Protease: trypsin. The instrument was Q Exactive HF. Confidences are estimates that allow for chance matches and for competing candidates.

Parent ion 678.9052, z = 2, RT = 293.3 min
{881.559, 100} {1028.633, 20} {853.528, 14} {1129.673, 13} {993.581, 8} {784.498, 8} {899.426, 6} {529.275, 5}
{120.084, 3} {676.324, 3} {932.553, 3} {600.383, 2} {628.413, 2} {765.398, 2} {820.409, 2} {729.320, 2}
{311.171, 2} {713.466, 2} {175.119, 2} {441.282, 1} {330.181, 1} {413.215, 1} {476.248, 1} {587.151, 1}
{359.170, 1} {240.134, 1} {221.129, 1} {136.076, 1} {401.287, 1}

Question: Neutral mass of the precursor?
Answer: Computed: 1355.796 Da. Method: (m/z − 1.00728) × 2.

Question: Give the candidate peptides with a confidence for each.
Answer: AGVTFPALAQLLR
Confidence in the match: 99%

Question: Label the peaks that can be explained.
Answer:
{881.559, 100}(y8) {1028.633, 20}(y9) {853.528, 14}(?) {1129.673, 13}(y10) {993.581, 8}(?) {784.498, 8}(y7) {899.426, 6}(?) {529.275, 5}(?)
{120.084, 3}(?) {676.324, 3}(?) {932.553, 3}(?) {600.383, 2}(y5) {628.413, 2}(?) {765.398, 2}(?) {820.409, 2}(?) {729.320, 2}(?)
{311.171, 2}(b4-H2O) {713.466, 2}(y6) {175.119, 2}(y1) {441.282, 1}(y8 2+) {330.181, 1}(?) {413.215, 1}(?) {476.248, 1}(b5) {587.151, 1}(?)
{359.170, 1}(?) {240.134, 1}(?) {221.129, 1}(?) {136.076, 1}(?) {401.287, 1}(y3)
Likely co-fragmented peptide: YLHDAEVAVAGLGPLFGM[Oxidation]PQLINLR (4+, m/z 678.37): y5 628.413, b6 729.320, y7 853.528, b8 899.426